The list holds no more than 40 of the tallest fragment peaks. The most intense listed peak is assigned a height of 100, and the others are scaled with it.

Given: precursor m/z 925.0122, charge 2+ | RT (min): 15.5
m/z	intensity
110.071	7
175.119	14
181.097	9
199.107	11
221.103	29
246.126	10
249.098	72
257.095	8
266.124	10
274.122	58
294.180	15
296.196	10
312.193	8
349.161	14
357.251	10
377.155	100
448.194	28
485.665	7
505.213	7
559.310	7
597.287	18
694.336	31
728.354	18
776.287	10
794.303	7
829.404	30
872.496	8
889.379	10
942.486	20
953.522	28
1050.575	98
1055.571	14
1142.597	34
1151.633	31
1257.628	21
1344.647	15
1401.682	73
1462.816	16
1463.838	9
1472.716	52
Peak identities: y3 +PLK at 357.25, y5 +SD at 559.31, y9 at 953.52, y10 +P at 1050.58, y11 +T at 1151.63, y14 +PTI at 1462.82, b2 +IC[Carbamidomethyl] at 274.12, a2 at 246.13, int IPT-18 at 294.18, int IPT at 312.19, int PPSLSD at 597.29
What it could be:
1. IC[Carbamidomethyl]IPTITPPPSLSDPLK, fairly confident
Modifications: carbamidomethylation on C2
Formula: C84H141N19O25S
Bonds covered: 7 of 16
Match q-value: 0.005
Observed mass: 1848.010 Da
Residues whose order the peaks leave open: I1-C2, P4-I6, P9-L12, S13-D14, P15-K17

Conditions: The protease here was trypsin. Instrument used: Orbitrap Fusion Lumos.